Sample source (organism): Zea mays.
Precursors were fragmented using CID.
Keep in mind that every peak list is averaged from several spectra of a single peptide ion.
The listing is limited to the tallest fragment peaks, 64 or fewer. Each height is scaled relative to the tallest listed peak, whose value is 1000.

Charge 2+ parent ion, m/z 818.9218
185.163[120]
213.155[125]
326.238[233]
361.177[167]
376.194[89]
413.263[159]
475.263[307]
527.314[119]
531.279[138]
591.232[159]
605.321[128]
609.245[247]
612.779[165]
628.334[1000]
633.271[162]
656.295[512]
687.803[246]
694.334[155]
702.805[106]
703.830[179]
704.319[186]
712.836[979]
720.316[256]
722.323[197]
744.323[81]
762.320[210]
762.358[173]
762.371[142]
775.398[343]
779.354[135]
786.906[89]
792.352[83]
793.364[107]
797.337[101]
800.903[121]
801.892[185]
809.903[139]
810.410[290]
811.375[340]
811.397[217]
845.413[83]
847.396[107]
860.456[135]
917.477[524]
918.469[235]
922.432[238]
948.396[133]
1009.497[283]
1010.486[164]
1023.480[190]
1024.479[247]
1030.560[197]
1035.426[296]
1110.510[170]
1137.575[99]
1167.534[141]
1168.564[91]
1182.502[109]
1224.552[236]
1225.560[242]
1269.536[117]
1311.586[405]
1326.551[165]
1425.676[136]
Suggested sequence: IVLSGGSTM(ox)FPGIADR (high)
Mods: oxidation on M9
Elemental formula: C71H117N19O23S
Backbone bonds with an ion: 12 of 15
Stretches of unproven order: G12-I13, A14-R16
Explained peaks: a_2 = 185.163 | b_2 = 213.155 | b_3 = 326.238 | y_3 = 361.177 | b_6 = 527.314 | y_5 = 531.279 | y_12²⁺ = 612.779 | y_6 = 628.334 | y_13²⁺ = 656.295 | y_14-H2O²⁺ = 703.830 | y_14-NH3²⁺ = 704.319 | y_14²⁺ = 712.836 | y_15²⁺ = 762.371 | y_7 = 775.398 | precursor-CH4SO²⁺ = 786.906 | precursor-H2O²⁺ = 809.903 | precursor-NH3²⁺ = 810.410 | y_8 = 922.432 | b_10 = 1009.497 | b_10+i = 1010.486 | y_9 = 1023.480 | y_10 = 1110.510 | y_11 = 1167.534 | y_12 = 1224.552 | y_12+i = 1225.560 | y_13 = 1311.586